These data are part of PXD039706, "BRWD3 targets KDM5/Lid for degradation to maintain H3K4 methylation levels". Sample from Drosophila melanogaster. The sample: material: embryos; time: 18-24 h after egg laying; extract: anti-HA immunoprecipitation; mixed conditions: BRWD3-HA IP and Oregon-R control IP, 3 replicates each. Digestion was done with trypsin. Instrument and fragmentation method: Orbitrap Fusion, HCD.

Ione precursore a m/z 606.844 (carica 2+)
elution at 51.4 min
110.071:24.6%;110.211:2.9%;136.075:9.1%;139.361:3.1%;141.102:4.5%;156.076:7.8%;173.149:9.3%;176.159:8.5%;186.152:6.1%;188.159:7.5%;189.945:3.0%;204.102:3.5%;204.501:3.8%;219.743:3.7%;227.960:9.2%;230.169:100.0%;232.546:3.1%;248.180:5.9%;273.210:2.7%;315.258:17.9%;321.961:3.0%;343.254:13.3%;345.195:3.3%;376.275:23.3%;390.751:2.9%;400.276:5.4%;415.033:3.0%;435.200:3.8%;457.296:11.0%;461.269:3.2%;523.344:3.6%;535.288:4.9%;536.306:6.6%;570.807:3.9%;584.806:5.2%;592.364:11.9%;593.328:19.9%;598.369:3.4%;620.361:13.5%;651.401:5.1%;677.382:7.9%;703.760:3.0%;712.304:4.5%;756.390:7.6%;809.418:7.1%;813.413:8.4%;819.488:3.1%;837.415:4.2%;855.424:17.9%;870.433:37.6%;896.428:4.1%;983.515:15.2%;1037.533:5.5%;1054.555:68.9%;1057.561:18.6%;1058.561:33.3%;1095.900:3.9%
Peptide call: (+229.16)-LGGYGC(+57.02)K(+229.16) (very strong, 99%)
Modifications: a TMT 6/10/11-plex tag on the N-terminus, carbamidomethylation on C6 and a TMT 6/10/11-plex tag on K7; Molecular formula: C48[13C]8H91N11[15N]2O14S; Matched intensity: 48%; Cleavages seen: 6 of 6; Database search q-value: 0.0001; Measured neutral mass: 1211.673 Da
Peak annotations:
mz,ion
136.075,imm(Y)
230.169,intact tag
315.258,a1
343.254,b1
376.275,y1
400.276,b2
457.296,b3
536.306,y2
592.364,a4
593.328,y3
620.361,b4
677.382,b5
756.390,y4
809.418,a6
813.413,y5
837.415,b6
870.433,y6